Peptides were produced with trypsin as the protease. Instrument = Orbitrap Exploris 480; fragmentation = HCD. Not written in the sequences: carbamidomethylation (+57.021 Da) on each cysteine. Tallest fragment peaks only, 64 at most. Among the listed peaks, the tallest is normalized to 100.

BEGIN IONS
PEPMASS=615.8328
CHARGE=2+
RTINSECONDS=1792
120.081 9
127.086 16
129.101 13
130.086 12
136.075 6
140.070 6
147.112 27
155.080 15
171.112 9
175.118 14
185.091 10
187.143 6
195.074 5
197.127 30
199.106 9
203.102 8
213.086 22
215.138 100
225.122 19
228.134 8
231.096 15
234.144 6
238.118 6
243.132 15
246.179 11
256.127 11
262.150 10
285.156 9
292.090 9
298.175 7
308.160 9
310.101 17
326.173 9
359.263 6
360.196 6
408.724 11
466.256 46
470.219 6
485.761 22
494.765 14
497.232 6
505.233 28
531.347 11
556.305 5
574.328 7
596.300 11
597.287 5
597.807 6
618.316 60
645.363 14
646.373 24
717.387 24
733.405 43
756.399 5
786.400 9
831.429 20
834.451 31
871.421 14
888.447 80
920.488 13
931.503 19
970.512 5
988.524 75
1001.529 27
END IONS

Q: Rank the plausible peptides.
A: EIGPTSDATLVK
Conf.: 99%

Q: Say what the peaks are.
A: 127.086 is internal-GP-CO, 129.101 is y1-H2O, 130.086 is y1-NH3, 147.112 is y1, 155.080 is internal-GP, 171.112 is internal-IG, 199.106 is internal-PT, 215.138 is a2, 225.122 is b2-H2O, 238.118 is internal-GPT-H2O, 243.132 is b2, 246.179 is y2, 256.127 is internal-GPT, 359.263 is y3, 408.724 is y8-H2O²⁺, 466.256 is y9²⁺, 485.761 is y10-H2O²⁺, 494.765 is y10²⁺, 531.347 is y5, 646.373 is y6, 733.405 is y7, 834.451 is y8, 931.503 is y9, 970.512 is y10-H2O, 988.524 is y10

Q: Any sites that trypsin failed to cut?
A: Missed cleavages: none.

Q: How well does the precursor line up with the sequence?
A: m/z (calc) = 615.8324; error = +0.6 ppm.